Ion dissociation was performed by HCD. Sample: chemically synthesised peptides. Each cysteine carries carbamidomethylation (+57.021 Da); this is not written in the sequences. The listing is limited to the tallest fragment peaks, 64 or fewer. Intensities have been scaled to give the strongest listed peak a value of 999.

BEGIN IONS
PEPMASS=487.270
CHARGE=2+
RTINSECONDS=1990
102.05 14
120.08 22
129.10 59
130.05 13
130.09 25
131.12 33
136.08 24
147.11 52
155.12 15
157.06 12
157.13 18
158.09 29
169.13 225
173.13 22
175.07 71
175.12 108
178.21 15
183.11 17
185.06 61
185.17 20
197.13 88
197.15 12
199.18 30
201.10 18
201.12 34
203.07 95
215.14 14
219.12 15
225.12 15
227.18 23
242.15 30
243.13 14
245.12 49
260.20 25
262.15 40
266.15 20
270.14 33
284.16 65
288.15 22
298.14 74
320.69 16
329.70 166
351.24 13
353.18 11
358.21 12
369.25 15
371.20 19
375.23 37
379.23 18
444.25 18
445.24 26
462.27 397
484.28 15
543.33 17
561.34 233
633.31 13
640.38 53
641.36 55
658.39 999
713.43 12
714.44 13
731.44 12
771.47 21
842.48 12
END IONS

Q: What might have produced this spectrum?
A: DSLPVSLSR
Assignment confidence: 99%
Runners-up: none found

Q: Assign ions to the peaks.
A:
  158.09 y1-NH3
  169.13 int. PV-CO
  173.13 int. SL-CO
  175.07 a2
  175.12 y1
  183.11 int. SL-H2O
  185.06 b2-H2O
  197.13 int. PV
  201.12 int. SL
  203.07 b2
  245.12 y2-NH3
  262.15 y2
  266.15 int. PVS-H2O
  284.16 int. PVS
  288.15 a3
  298.14 b3-H2O
  320.69 y6-H2O 2+
  329.70 y6 2+
  358.21 y3-NH3
  375.23 y3
  444.25 y4-H2O
  445.24 y4-NH3
  462.27 y4
  484.28 int. PVSLS
  543.33 y5-H2O
  561.34 y5
  640.38 y6-H2O
  641.36 y6-NH3
  658.39 y6
  771.47 y7

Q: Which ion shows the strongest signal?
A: The peak at m/z 658.39 is y6: the last 6 residues (PVSLSR), charge 1+.

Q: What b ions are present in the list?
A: b2.